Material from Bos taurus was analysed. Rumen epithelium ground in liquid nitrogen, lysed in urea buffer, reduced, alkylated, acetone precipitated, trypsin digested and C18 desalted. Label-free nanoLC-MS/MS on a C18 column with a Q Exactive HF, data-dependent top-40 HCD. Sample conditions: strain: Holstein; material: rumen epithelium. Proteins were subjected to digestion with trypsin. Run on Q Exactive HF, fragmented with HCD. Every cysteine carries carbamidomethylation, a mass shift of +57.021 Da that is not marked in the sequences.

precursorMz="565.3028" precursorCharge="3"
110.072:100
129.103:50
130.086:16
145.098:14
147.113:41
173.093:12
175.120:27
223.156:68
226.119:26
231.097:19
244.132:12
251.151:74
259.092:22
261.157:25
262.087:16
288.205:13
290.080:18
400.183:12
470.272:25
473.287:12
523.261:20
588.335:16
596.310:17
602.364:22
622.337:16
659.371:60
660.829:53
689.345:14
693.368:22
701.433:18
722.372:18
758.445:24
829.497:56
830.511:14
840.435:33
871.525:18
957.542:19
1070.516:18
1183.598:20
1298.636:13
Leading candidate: HLELAIRNDEELNK (high, 90%)
Molecular formula: C72H120N22O25 | Calculated monoisotopic mass: 1692.8795 Da | Explained intensity: 49% | Backbone bonds with an ion: 5 of 13 | Protein: Histone H2A (LOC524236, F1MLQ1) | Residues: 83-96 | Species: Bos taurus | Measured neutral mass: 1692.887 Da
Ion assignments: 147.113 = y1, 261.157 = y2, 722.372 = y12(2+), 251.151 = b2, 596.310 = b10(2+), 660.829 = b11(2+), 129.103 = y1-H2O, 130.086 = y1-NH3, 244.132 = y2-NH3, 1183.598 = y10-H2O, 223.156 = a2, 231.097 = internal EE-CO, 259.092 = internal EE, 110.072 = imm. H